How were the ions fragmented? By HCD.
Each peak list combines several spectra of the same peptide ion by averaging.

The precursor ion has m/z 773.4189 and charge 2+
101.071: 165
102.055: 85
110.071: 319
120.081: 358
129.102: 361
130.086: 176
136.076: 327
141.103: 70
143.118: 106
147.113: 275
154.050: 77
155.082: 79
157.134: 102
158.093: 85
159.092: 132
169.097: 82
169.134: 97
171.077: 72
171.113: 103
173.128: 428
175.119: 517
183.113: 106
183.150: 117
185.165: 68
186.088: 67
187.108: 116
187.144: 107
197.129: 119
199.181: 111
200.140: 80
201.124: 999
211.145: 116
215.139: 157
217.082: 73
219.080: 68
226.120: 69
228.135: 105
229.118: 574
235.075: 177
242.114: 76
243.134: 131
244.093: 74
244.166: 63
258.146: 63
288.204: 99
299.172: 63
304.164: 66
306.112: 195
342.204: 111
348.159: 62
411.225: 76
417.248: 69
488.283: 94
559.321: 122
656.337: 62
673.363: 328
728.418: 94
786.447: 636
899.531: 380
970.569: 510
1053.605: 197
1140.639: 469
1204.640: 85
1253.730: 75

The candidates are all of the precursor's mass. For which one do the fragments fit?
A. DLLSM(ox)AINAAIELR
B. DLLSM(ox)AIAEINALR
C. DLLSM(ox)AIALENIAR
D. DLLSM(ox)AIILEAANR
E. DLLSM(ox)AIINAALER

E; DLLSM(ox)AIINAALER. Series b and y, matched ions: 10 for A, 9 for B, 8 for C, 9 for D and 12 for E.

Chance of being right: 0.99
Identified fragments:
102.06 → imm. E
158.09 → y(1)-NH3
175.12 → y(1)
186.09 → int. NA
200.14 → int. IN-CO
201.12 → a(2)
215.14 → int. LE-CO
219.08 → int. M(ox)A
228.14 → int. IN
229.12 → b(2)
235.08 → int. SM(ox)
243.13 → int. LE
299.17 → int. INA
304.16 → y(2)
306.11 → int. SM(ox)A
342.20 → b(3)
348.16 → int. LSM(ox)
411.23 → b(4)-H2O
417.25 → y(3)
488.28 → y(4)
559.32 → y(5)
656.34 → y(6)-NH3
673.36 → y(6)
786.45 → y(7)
899.53 → y(8)
970.57 → y(9)
1053.61 → y(10)-CH4SO
1140.64 → y(11)-CH4SO
1204.64 → y(11)
1253.73 → y(12)-CH4SO